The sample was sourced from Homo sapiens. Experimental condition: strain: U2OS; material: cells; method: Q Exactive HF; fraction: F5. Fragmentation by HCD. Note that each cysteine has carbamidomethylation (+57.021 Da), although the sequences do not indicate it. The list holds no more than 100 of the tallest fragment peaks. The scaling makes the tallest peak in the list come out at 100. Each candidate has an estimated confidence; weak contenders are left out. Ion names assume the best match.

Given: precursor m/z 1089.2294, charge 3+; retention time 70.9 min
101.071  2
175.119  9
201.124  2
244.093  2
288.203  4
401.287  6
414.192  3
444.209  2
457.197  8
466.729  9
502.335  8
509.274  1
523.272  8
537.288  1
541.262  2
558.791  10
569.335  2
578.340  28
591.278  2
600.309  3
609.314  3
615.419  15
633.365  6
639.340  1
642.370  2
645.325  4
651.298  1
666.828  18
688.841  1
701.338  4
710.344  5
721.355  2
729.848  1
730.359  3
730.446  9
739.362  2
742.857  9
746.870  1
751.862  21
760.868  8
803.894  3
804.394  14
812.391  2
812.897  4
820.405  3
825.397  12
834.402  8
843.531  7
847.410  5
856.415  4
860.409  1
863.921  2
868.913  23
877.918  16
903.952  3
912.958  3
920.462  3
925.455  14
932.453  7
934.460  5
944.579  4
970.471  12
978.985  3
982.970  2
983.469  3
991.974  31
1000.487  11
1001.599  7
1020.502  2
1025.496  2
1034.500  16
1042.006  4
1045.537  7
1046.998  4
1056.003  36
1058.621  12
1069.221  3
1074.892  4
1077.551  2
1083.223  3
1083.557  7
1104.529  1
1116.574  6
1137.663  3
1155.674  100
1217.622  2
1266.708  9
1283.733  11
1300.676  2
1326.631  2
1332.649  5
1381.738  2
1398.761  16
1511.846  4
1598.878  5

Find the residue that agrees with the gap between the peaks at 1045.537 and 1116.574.
Observed difference: 71.037. Matching residue: alanine (A). Residue mass: 71.037.

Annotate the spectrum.
175.119 -> y1 +R | 288.203 -> y2 +I | 401.287 -> y3 +L | 502.335 -> y4 +T | 615.419 -> y5 +L | 730.446 -> y6 +D | 843.531 -> y7 +L | 944.579 -> y8 +T | 1001.599 -> y9 +G | 1058.621 -> y10 +G | 1155.674 -> y11 +P | 578.340 -> y11^2+ | 1283.733 -> y12 +Q | 642.370 -> y12^2+ | 1398.761 -> y13 +D | 1511.846 -> y14 +L | 1598.878 -> y15 +S | 457.197 -> b3 +(+43.01)-PCR | 804.394 -> b6 +PLH | 932.453 -> b7 +Q | 466.729 -> b7^2+ | 1045.537 -> b8 +L | 523.272 -> b8^2+ | 1116.574 -> b9 +A | 558.791 -> b9^2+ | 1217.622 -> b10 +T | 609.314 -> b10^2+ | 1332.649 -> b11 +D | 666.828 -> b11^2+ | 710.344 -> b12^2+ +S | 760.868 -> b13^2+ +T | 834.402 -> b14^2+ +F | 877.918 -> b15^2+ +S | 934.460 -> b16^2+ +L | 991.974 -> b17^2+ +D | 1056.003 -> b18^2+ +Q | 1104.529 -> b19^2+ +P | 1137.663 -> y11-18 | 569.335 -> y11-18^2+ | 1266.708 -> y12-17 | 633.365 -> y12-18^2+ | 1381.738 -> y13-17 | 600.309 -> b10-18^2+ | 701.338 -> b12-18^2+ | 751.862 -> b13-18^2+ | 825.397 -> b14-18^2+ | 868.913 -> b15-18^2+ | 925.455 -> b16-18^2+ | 982.970 -> b17-18^2+ | 983.469 -> b17-17^2+ | 1046.998 -> b18-18^2+ | 1083.223 -> p-18^3+ | 1083.557 -> p-17^3+ | 201.124 -> int SL | 244.093 -> int DQ | 414.192 -> int CRP | 444.209 -> int SLDQ | 541.262 -> int PGGTLD | 101.071 -> immonium Q

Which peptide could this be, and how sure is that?
(+43.01)-PCRPLHQLATDSTFSLDQPGGTLDLTLIR
ID confidence: firm

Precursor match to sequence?
The deviation from the calculated m/z of 1089.2260 is +3.1 ppm.

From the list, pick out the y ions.
y1, y2, y3, y4, y5, y6, y7, y8, y9, y10, y11, y12, y13, y14 and y15.

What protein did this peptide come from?
Transcription intermediary factor 1-beta (TRIM28, Q13263), residues 716 to 744.